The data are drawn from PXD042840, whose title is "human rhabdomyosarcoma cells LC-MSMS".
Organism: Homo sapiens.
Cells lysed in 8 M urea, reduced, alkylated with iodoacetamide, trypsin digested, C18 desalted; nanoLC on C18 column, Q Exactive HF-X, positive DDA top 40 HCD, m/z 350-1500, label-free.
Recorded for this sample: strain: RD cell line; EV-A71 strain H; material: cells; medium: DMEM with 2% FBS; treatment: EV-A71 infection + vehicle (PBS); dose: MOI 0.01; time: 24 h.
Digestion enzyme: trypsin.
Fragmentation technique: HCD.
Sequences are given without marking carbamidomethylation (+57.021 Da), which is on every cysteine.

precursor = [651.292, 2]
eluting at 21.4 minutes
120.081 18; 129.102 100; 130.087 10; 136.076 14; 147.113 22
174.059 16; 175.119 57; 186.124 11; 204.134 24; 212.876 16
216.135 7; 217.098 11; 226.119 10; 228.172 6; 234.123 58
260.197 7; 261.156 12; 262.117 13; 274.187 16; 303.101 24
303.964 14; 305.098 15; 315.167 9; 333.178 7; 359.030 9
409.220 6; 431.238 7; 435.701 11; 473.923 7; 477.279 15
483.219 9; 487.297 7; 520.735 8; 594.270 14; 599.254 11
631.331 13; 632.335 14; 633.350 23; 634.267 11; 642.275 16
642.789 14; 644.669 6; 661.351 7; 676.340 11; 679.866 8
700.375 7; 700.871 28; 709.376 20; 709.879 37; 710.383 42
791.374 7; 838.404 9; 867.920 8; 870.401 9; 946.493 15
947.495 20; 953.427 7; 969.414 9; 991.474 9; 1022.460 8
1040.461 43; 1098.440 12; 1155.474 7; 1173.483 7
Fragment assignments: none made
Peptide candidates: unassigned
Observed mass: 1300.569 Da